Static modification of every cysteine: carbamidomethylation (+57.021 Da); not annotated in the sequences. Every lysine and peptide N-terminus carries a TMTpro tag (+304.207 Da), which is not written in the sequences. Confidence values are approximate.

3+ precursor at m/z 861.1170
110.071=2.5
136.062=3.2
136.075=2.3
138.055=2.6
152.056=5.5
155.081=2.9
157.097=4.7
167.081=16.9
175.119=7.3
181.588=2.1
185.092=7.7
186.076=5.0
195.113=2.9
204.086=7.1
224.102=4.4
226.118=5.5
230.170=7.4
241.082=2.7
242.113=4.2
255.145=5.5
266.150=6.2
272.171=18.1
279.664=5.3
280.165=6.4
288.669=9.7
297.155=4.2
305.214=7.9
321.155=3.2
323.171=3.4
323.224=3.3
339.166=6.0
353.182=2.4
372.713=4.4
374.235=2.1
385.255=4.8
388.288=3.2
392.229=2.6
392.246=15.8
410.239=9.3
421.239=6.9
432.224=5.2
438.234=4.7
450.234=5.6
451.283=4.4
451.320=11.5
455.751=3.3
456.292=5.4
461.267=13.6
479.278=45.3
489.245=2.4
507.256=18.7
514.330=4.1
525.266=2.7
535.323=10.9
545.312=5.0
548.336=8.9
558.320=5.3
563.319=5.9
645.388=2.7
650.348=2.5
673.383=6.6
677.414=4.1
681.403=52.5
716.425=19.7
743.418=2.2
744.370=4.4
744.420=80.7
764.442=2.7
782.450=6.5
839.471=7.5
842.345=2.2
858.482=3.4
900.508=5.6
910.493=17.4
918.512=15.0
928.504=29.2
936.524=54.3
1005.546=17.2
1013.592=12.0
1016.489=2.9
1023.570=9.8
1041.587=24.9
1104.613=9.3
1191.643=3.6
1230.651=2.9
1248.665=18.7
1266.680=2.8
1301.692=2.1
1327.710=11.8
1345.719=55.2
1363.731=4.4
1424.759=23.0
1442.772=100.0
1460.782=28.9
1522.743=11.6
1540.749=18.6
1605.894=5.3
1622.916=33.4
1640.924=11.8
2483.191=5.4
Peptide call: SSPPAPSLPPGSVS[Phospho]PGTPQALPR
ID confidence: 99%
Alternative assignments: none in contention
Formula: C105[13C]7H183N28[15N]2O37P
Monoisotopic mass: 2580.3274 Da
Matched intensity: 73%
Bond coverage: 14 of 22
Protein match: SH3 domain-binding protein 1 (Sh3bp1, P55194)
Position in protein: 576-598
Taxon: Mus musculus
Neutral mass: 2580.329 Da
What each peak is:
155.081	internal-PG
157.097	internal-SP-CO
167.081	internal-SP-H2O
175.119	y1
185.092	internal-SP
195.113	internal-PP
224.102	internal-PGS-H2O
226.118	internal-PQ
242.113	internal-PGS
255.145	y2-NH3
266.150	internal-PPA
272.171	y2
297.155	internal-PQA
305.214	cleaved tag
339.166	internal-PPGS
353.182	internal-SPPA
385.255	y3
392.246	b1
410.239	internal-PQAL
438.234	internal-PPGSV
450.234	internal-PPAPS
451.283	a2
456.292	y4
461.267	b2-H2O
479.278	b2
548.336	a3
558.320	b3-H2O
563.319	internal-PPAPSL
645.388	a4
673.383	b4
681.403	y6
716.425	a5
744.420	b5
764.442	y7-H2O
782.450	y7
839.471	y8
900.508	a7
910.493	b7-H2O
918.512	y9-H2O
928.504	b7
936.524	y9
1005.546	y10-H3PO4
1013.592	a8
1023.570	b8-H2O
1041.587	b8
1104.613	y11-H3PO4
1191.643	y12-H3PO4
1248.665	y13-H3PO4
1345.719	y14-H3PO4
1442.772	y15-H3PO4
1522.743	y15-H2O
1540.749	y15

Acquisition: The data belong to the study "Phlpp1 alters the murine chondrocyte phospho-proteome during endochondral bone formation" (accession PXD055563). The material is from Mus musculus. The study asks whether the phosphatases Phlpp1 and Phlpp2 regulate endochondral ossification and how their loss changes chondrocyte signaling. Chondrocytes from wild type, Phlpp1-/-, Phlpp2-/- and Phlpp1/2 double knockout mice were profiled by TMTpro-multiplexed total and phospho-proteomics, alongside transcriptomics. The sample: material: chondrocytes; extract: phosphopeptide enriched (Fe-NTA); fraction: 08. Proteins were proteolysed with trypsin. Data were collected on Orbitrap Fusion Lumos.